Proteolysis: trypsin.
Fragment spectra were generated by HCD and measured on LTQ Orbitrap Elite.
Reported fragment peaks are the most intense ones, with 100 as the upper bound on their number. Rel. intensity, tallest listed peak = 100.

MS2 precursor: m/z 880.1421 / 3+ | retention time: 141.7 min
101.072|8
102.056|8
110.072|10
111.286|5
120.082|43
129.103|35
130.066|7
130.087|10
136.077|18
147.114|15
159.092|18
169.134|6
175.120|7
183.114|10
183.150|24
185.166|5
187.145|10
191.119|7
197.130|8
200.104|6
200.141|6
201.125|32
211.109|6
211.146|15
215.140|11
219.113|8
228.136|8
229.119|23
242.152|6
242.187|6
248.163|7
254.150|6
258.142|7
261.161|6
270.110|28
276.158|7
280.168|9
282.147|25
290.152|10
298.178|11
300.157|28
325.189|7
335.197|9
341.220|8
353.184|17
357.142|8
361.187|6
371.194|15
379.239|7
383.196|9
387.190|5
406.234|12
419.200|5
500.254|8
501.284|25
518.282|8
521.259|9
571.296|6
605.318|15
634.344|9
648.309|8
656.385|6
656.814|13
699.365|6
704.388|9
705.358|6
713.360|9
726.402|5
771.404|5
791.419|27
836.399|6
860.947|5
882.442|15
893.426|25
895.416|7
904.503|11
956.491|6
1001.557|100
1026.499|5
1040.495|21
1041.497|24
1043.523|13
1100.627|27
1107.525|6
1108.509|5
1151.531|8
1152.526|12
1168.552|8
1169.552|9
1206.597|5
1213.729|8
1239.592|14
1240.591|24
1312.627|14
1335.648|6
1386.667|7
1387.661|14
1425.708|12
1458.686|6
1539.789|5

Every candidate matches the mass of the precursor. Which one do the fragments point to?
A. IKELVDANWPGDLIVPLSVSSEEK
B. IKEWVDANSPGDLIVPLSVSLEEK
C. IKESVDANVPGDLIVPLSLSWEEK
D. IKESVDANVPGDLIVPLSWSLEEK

Answer: B

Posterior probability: 99%
Peak annotations: y1 = 147.114; y2 = 276.158; y4 = 518.282; y5 = 605.318; y6 = 704.388; y7 = 791.419; y8 = 904.503; y9 = 1001.557; y9(2+) = 501.284; y10 = 1100.627; b2 = 242.187; b5 = 656.385; b6 = 771.404; b8 = 956.491; b9 = 1043.523; b12 = 1312.627; b12(2+) = 656.814; b13 = 1425.708; b13(2+) = 713.360; y1-H2O = 129.103; y1-NH3 = 130.087; y3-H2O = 387.190; b9-NH3 = 1026.499; b12-NH3(2+) = 648.309; internal PGD = 270.110; internal PLS-H2O = 280.168; internal PLS = 298.178; internal SPGD = 357.142; internal PGDL = 383.196; imm. E = 102.056; imm. W = 159.092